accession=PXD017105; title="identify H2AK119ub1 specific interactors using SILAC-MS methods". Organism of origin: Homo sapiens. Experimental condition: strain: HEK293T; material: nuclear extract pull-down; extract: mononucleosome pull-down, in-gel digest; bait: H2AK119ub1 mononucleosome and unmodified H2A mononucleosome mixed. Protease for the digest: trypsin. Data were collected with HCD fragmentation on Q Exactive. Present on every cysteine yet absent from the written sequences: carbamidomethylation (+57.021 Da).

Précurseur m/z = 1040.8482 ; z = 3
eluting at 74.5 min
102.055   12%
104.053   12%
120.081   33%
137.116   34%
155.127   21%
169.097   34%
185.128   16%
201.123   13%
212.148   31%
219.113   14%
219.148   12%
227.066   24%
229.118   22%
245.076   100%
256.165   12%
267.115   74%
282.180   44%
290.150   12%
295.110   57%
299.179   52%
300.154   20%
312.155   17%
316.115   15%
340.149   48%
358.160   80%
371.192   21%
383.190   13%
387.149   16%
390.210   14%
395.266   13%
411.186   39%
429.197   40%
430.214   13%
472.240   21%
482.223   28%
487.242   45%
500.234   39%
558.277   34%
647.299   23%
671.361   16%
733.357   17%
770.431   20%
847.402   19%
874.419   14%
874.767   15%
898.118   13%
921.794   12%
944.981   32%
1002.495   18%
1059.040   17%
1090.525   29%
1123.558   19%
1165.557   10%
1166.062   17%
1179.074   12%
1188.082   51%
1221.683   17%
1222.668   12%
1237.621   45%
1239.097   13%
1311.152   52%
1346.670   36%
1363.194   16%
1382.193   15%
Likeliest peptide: EDLAAFVEELDK[Label:13C(6)15N(2)]VESQER[Label:13C(6)15N(4)]EDVLAGMSGK[Label:13C(6)15N(2)] [near certain, 99%]
Mods: a heavy SILAC label on K12, a heavy SILAC label on R18 and a heavy SILAC label on K28
Chemical formula: C113[13C]18H212N26[15N]8O50S
Calculated monoisotopic mass: 3119.5179 Da
Bond coverage: 17 of 27
Taxon: Homo sapiens
Observed mass: 3119.523 Da
Order taken from the database: E1-D2, K12-D20, G24-M25
Fragment ions: a1+ (102.06); M immonium (104.05); F immonium (120.08); y1-H2O+ (137.12); y1+ (155.13); int. LA (185.13); int. DL-CO (201.12); y2+ (212.15); int. AF (219.11); b2-H2O+ (227.07); int. DL (229.12); b2+ (245.08); int. LAA (256.17); int. AAF (290.15); y3+ (299.18); int. DLA (300.15); b3-H2O+ (340.15); b3+ (358.16); int. DLAA (371.19); b4-H2O+ (411.19); b4+ (429.20); a5+ (472.24); b5-H2O+ (482.22); y5+ (487.24); b5+ (500.23); y6+ (558.28); b6+ (647.30); y7+ (671.36); y8+ (770.43); y25+++ (921.79); y17++ (944.98); y18++ (1002.50); y19++ (1059.04); y20++ (1123.56); y21-H2O++ (1179.07); y21++ (1188.08); y22++ (1237.62); y23++ (1311.15); y24++ (1346.67); y25++ (1382.19)